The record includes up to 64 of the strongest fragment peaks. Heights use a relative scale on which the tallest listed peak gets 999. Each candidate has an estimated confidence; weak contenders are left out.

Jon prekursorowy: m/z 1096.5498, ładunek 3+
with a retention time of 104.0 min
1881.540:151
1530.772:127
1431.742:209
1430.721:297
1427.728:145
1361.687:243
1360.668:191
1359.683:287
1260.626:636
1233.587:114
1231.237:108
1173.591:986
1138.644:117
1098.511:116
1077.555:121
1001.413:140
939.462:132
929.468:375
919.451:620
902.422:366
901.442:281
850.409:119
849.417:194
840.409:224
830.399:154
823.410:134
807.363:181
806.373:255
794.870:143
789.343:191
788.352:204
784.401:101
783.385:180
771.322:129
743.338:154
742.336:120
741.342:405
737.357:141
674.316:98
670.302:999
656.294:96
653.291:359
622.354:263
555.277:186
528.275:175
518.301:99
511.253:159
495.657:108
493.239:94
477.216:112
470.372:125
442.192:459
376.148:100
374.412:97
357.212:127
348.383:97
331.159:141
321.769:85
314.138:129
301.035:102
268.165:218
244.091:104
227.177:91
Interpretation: ITAAGNYDLPTDQLDAVVAVSPFGSYSQFLK - high, 90%
Molecular formula: C150H227N35O48
Theoretical neutral mass: 3286.6398 Da
Error: -3.7 ppm
Bonds covered: 11 of 30
Species: Nitrospira moscoviensis
Observed mass: 3286.628 Da
Residues whose order the peaks leave open: I1-A4, G5-N6, Y7-D8, P10-V18, P22-F23, G24-Y26, Q28-K31
Explained peaks:
244.091: int. DQ
268.165: y4^2
357.212: b4
442.192: int. PTDQ
511.253: b6-NH3
518.301: y4-NH3
528.275: b6
555.277: int. PTDQL
622.354: y5
670.302: int. PTDQLD
674.316: b7-NH3
788.352: b8-H2O
789.343: b8-NH3
806.373: b8
901.442: b9-H2O
902.422: b9-NH3
919.451: b9
929.468: y8
1173.591: y10
1260.626: y11
1359.683: y12
1430.721: y13

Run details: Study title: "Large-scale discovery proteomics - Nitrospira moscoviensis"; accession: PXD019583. The material is from Nitrospira moscoviensis. Experimental condition: run type: fraction series; strain: M-1; genome: NZ_CP011801.1; material: cells; medium: NOB mineral salts medium with nitrite; setting: membrane bioreactor, steady state; extract: soluble protein fraction, high pH reversed-phase fractionated; fraction: high pH fraction 7. Protease: trypsin. Recorded on Q Exactive.